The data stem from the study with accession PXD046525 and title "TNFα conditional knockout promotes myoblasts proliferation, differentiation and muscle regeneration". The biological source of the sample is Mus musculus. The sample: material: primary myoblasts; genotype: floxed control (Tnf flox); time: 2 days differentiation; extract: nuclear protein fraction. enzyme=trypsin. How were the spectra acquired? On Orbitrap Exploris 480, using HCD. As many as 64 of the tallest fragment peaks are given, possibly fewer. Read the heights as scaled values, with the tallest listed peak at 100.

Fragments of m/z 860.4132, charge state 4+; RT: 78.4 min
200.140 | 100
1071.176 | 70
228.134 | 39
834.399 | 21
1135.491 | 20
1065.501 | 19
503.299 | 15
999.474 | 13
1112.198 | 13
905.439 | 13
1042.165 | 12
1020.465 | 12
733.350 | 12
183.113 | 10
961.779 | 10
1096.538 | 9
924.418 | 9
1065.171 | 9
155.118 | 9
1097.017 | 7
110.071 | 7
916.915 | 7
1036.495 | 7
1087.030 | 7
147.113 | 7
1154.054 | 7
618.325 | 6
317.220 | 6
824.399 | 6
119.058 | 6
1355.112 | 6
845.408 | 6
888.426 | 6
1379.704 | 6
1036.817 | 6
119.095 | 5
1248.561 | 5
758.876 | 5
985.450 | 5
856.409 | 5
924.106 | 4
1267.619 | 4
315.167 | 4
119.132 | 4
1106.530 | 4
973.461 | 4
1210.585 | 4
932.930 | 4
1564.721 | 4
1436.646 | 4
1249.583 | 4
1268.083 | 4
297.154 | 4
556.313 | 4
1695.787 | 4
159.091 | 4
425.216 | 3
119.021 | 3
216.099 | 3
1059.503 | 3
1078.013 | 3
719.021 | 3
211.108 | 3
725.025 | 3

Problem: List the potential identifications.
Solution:
#1 NLSQILSDREEIAHHMQSTLDDATDDWGIK, 0.99

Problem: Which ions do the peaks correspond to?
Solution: {"147.113": "y_1", "317.220": "y_3", "503.299": "y_4", "618.325": "y_5", "733.350": "y_6", "834.399": "y_7", "905.439": "y_8", "1020.465": "y_9", "1135.491": "y_10", "1248.561": "y_11", "1436.646": "y_13", "1564.721": "y_14", "916.915": "y_16²⁺", "985.450": "y_17²⁺", "961.779": "y_25³⁺", "999.474": "y_26³⁺", "1042.165": "y_27³⁺", "1071.176": "y_28³⁺", "228.134": "b_2", "315.167": "b_3", "556.313": "b_5", "1267.619": "b_22²⁺", "845.408": "b_22³⁺", "888.426": "y_8-NH3", "211.108": "b_2-NH3", "297.154": "b_3-H2O", "425.216": "b_4-H2O", "1036.495": "b_18-H2O²⁺", "1087.030": "b_19-H2O²⁺", "200.140": "a_2", "216.099": "internal SQ", "110.071": "immonium H", "159.091": "immonium W"}

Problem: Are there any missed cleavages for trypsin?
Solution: 1, after R9.

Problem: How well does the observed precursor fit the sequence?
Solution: m/z (calc) = 860.4112; error = +2.3 ppm.

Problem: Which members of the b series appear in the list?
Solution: b2, b3, b5 and b22.

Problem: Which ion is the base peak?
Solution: The ion a_2 accounts for m/z 200.140: the first 2 residues (NL), charge 1+, minus CO.